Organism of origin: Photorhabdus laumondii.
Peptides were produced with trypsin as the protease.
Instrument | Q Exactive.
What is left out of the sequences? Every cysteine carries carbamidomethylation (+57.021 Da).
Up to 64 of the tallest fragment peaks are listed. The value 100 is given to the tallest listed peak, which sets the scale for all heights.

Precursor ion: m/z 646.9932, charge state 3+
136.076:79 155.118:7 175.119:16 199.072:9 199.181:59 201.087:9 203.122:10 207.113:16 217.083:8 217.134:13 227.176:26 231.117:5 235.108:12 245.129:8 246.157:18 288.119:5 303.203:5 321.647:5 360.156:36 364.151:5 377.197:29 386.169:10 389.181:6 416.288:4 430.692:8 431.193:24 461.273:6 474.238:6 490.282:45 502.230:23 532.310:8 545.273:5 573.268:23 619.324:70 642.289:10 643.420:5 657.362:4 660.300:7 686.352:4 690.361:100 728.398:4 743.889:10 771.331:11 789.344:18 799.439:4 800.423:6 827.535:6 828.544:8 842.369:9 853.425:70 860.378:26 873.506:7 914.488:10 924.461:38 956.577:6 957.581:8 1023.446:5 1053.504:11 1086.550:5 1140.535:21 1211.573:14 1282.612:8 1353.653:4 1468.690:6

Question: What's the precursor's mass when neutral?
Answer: Applying (m/z − 1.00728) × 3 yields 1937.958 Da.

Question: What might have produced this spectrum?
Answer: ILPFDAAASEAYAEIMAR 99%

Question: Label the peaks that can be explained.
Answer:
ion	m/z
y1+	175.119
y2+	246.157
y3+	377.197
y4+	490.282
y5+	619.324
y6+	690.361
y7+	853.425
y8+	924.461
y9+	1053.504
y10+	1140.535
y11+	1211.573
y12+	1282.612
y13+	1353.653
b2+	227.176
b6+	657.362
b7+	728.398
b8+	799.439
b11+	1086.550
a2+	199.181
int. SE-H2O	199.072
int. EA	201.087
int. AY-CO	207.113
int. SE	217.083
int. PF-CO	217.134
int. AY	235.108
int. PF	245.129
int. ASE	288.119
int. PFD	360.156
int. EAY	364.151
int. PFDA	431.193
int. PFDAA	502.230
int. PFDAAA	573.268
imm. Y	136.076
Probable second peptide in the scan: VMSPYQCLEALNILGVK, charge 3, m/z 645.68; its peaks: b2+ 231.117, y3+ 303.203, y4+ 416.288, y6+ 643.420, y8+ 827.535, y9+ 956.577